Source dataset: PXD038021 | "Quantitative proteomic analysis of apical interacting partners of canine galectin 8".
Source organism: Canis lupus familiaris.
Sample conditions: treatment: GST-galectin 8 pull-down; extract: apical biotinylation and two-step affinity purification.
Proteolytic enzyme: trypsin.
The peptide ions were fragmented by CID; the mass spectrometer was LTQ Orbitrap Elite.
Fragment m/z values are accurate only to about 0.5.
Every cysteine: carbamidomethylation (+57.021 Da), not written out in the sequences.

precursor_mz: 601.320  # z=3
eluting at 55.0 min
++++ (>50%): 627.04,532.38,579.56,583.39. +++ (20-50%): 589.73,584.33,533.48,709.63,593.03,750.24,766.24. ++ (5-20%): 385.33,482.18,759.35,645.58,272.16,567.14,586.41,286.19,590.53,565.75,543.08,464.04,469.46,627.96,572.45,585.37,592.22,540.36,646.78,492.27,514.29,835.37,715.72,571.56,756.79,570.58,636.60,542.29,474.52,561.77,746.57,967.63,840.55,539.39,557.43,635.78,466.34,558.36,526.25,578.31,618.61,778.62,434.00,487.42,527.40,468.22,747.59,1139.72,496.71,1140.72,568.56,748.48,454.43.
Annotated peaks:
* 627.04 = b13-H2O++
* 532.38 = y4
* 579.56 = b12++
* 583.39 = b6
* 709.63 = b14++
* 766.24 = b15++
* 385.33 = y3
* 482.18 = y8++ or b5
* 759.35 = y14++
* 645.58 = y5
* 272.16 = y2
* 286.19 = b3
* 514.29 = y4-H2O
* 746.57 = y6
* 840.55 = b9
Top hit: NGNPVTTGVSETIFLPR
ID confidence: confident, 99%
Calculated monoisotopic mass: 1800.9370 Da
Neutral mass: 1800.938 Da
Residues whose order the peaks leave open: N1-N3, P4-T6, T7-V9, S10-E11, P16-R17